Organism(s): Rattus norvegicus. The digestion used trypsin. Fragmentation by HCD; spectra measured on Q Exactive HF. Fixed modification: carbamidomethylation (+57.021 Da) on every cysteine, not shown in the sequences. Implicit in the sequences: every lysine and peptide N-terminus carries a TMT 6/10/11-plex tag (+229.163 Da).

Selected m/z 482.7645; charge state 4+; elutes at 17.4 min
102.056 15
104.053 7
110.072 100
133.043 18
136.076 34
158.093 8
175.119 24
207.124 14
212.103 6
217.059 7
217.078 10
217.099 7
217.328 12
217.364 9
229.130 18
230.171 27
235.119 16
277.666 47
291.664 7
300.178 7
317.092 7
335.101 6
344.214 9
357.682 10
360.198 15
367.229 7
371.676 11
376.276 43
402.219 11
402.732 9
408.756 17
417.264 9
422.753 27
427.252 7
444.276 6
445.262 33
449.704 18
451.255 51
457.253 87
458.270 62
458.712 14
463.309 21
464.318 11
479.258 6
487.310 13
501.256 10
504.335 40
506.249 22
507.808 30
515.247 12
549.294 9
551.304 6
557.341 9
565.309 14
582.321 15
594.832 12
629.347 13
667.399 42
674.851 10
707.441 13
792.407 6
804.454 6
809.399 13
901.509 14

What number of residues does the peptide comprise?
15 residues.

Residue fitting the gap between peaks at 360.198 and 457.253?
The gap comes to 97.055. The residue that fits is proline (P), residue mass 97.053.

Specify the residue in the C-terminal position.
R (arginine).

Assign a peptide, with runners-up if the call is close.
HIINHAVVNEDPNAR
P(correct): 99%

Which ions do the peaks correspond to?
* 175.12 = y1
* 360.20 = y3
* 457.25 = y4
* 229.13 = y4++
* 367.23 = b1
* 707.44 = b4
* 422.75 = b5++
* 458.27 = b6++
* 507.81 = b7++
* 557.34 = b8++
* 158.09 = y1-NH3
* 102.06 = immonium E
* 110.07 = immonium H
* 230.17 = intact tag
Another precursor seems to contribute: NTHCSSLPHYQK, charge 4, m/z 483.26; its peaks: y1 376.28, b2 445.26, y2 504.34, b3 582.32, y3 667.40, y4 804.45, y5 901.51